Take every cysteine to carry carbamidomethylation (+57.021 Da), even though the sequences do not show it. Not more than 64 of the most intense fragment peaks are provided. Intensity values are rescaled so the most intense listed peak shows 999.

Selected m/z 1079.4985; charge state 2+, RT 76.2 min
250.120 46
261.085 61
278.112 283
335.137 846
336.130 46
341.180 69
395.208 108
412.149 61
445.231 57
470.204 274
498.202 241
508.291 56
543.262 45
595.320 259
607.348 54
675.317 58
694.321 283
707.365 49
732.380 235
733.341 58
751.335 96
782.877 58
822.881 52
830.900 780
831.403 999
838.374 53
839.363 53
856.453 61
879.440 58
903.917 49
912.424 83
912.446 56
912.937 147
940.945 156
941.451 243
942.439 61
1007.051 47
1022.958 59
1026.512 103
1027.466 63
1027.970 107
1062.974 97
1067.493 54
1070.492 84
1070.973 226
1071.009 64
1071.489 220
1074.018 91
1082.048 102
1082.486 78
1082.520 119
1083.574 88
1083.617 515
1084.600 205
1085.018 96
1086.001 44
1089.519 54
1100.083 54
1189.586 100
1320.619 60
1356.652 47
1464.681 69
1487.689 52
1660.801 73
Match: NYGYQ[Deamidated]VGSVYFFHSLGYR - fairly confident
Modified residues: deamidation on Q5; Intensity explained: 56%; Bonds covered: 10 of 17; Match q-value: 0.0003; Precursor neutral mass: 2156.982 Da; Order not shown by the fragments: N1-Y2, Q5-V9, G16-R18
Assigned peaks:
250.120 46 a2
261.085 61 b2-17
278.112 283 b2
335.137 846 b3
336.130 46 ?
341.180 69 ?
395.208 108 y3
412.149 61 ?
445.231 57 ?
470.204 274 a4
498.202 241 b4
508.291 56 y4
543.262 45 ?
595.320 259 y5
607.348 54 ?
675.317 58 ?
694.321 283 ?
707.365 49 ?
732.380 235 y6
733.341 58 ?
751.335 96 ?
782.877 58 ?
822.881 52 ?
830.900 780 y14^2
831.403 999 y14^2+i
838.374 53 ?
839.363 53 ?
856.453 61 ?
879.440 58 y7
903.917 49 y15-17^2
912.424 83 ?
912.446 56 y15^2
912.937 147 ?
940.945 156 y16^2
941.451 243 y16^2+i
942.439 61 ?
1007.051 47 ?
1022.958 59 ?
1026.512 103 y8
1027.466 63 ?
1027.970 107 ?
1062.974 97 ?
1067.493 54 ?
1070.492 84 parent-18^2
1070.973 226 ?
1071.009 64 parent-17^2
1071.489 220 ?
1074.018 91 ?
1082.048 102 ?
1082.486 78 ?
1082.520 119 ?
1083.574 88 ?
1083.617 515 ?
1084.600 205 ?
1085.018 96 ?
1086.001 44 ?
1089.519 54 ?
1100.083 54 ?
1189.586 100 y9
1320.619 60 ?
1356.652 47 ?
1464.681 69 ?
1487.689 52 ?
1660.801 73 y14

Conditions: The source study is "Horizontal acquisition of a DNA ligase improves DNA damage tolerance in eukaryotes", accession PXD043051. Sample source (organism): Adineta vaga. Proteins were cut into peptides with trypsin. Instrument for these spectra: timsTOF Pro.